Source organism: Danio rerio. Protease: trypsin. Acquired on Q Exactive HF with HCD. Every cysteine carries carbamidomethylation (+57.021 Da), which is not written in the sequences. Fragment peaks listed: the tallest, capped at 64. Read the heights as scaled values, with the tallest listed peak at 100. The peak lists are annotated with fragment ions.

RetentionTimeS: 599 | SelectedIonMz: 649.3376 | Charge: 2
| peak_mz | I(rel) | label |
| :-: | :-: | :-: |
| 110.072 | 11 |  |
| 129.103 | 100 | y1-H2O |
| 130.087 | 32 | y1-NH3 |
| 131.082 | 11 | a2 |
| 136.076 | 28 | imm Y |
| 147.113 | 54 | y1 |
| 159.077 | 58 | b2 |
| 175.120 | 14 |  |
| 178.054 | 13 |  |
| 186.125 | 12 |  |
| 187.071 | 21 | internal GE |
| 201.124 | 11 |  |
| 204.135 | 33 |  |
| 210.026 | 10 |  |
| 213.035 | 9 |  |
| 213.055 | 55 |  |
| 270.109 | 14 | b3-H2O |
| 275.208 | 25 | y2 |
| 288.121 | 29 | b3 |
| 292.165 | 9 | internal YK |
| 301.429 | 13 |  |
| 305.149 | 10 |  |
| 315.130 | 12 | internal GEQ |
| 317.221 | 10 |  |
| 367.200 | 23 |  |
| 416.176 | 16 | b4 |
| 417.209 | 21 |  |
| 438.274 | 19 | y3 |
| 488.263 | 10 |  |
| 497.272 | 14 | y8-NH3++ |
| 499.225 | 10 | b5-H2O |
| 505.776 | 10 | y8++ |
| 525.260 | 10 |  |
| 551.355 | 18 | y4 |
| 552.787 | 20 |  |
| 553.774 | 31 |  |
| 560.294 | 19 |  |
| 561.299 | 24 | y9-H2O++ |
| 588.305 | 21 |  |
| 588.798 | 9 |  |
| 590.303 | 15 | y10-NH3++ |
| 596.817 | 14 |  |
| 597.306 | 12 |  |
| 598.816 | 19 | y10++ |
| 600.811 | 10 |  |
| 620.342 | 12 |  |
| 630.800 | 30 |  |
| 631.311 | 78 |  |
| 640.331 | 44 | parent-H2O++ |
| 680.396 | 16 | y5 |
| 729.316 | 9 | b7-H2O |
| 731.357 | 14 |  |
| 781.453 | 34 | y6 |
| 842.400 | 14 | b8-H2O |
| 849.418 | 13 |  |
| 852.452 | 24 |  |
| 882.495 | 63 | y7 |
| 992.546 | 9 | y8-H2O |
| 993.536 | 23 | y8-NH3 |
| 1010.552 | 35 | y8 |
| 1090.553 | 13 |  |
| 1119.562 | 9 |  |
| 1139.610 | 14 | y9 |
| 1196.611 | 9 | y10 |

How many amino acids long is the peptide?
Its length is 11 residues.

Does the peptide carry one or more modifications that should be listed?
None to report.

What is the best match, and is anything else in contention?
TGEQTTELYKK (very high)

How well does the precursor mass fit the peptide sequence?
m/z (calc) = 649.3353; error = +3.5 ppm.

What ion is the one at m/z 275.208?
m/z 275.208, ion y2, the last 2 residues (KK), charge 1+.

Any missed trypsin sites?
Cleavage was missed after K10, for a total of 1.

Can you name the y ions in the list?
y1, y2, y3, y4, y5, y6, y7, y8, y9 and y10.